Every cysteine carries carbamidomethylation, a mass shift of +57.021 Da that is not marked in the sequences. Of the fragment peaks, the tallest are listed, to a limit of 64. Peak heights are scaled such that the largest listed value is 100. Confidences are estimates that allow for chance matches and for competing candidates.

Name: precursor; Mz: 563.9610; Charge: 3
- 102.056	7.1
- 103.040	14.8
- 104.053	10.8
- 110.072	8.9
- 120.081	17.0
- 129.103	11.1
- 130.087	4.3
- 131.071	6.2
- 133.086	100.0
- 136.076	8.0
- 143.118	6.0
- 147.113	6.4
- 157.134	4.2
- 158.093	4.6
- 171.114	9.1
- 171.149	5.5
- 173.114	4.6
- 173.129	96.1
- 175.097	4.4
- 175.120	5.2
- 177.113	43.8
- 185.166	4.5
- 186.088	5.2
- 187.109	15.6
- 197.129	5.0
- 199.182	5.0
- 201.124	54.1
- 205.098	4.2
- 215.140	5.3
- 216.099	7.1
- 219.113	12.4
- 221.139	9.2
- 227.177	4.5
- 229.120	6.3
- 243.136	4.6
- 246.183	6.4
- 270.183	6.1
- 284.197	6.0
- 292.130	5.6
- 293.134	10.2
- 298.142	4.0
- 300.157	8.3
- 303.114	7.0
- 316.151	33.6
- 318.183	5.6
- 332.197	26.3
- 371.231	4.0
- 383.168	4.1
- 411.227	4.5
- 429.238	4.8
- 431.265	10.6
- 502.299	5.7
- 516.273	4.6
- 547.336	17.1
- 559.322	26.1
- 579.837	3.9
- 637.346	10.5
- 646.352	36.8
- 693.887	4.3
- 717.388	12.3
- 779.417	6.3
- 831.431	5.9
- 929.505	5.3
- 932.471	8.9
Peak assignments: [(102.056, "immonium E"), (129.103, "y1-H2O"), (130.087, "y1-NH3"), (143.118, "internal-AV-CO"), (147.113, "y1"), (158.093, "internal-NA-CO"), (171.114, "internal-AV"), (173.129, "a2"), (186.088, "internal-NA"), (201.124, "b2"), (216.099, "internal-TN"), (229.120, "internal-ID"), (243.136, "y6-NH3^2"), (246.183, "y2"), (298.142, "b3-H2O"), (316.151, "b3"), (411.227, "b4-H2O"), (429.238, "b4"), (431.265, "y5"), (502.299, "y6"), (516.273, "b5"), (559.322, "y7"), (646.352, "y8"), (717.388, "y9"), (831.431, "y10"), (932.471, "y11")]
Call: SIDISLETNASGAGGAVK [confident]
Elemental formula: C70H120N20O28 | Monoisotopic mass: 1688.8581 Da | Mass error: +1.8 ppm | Backbone bonds with an ion: 13 of 17 | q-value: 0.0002 | Neutral mass: 1688.861 Da | Order not shown by the fragments: S1-I2, L6-E7, G14-A16

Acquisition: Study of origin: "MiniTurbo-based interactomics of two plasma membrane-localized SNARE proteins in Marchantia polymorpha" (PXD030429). Source organism: Marchantia polymorpha. Protein cleavage by trypsin. Acquisition: HCD on Q Exactive.